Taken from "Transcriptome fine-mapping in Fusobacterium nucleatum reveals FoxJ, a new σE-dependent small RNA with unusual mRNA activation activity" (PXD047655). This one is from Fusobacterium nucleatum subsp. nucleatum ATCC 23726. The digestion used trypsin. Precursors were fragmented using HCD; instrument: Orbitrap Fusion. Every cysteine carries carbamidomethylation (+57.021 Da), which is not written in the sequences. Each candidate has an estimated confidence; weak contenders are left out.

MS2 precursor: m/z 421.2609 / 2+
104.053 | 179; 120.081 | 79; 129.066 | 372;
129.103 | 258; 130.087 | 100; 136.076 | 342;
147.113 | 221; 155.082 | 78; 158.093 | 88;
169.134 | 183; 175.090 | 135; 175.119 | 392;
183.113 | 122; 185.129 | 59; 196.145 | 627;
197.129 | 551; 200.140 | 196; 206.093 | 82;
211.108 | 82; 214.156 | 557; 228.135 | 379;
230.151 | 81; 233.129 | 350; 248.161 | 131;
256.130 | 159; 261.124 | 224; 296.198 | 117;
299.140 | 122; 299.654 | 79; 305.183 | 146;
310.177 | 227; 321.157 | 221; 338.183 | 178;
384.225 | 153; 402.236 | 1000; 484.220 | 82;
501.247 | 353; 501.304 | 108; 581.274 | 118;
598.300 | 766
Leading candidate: INIVPGTK (99%)
Modified residues: none | Elemental formula: C38H68N10O11 | Bond coverage: 6 of 7 | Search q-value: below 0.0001 | Neutral mass: 840.507 Da
Labelled peaks:
- y4, 402.236
- b2, 228.135
- y1-H2O, 129.103
- y1, 147.113
- a2, 200.140
- internal-PGT, 256.130
- y4-H2O, 384.225
- y3, 305.183
- y2, 248.161
- y5, 501.304
- y1-NH3, 130.087
- b2-NH3, 211.108
- y2-H2O, 230.151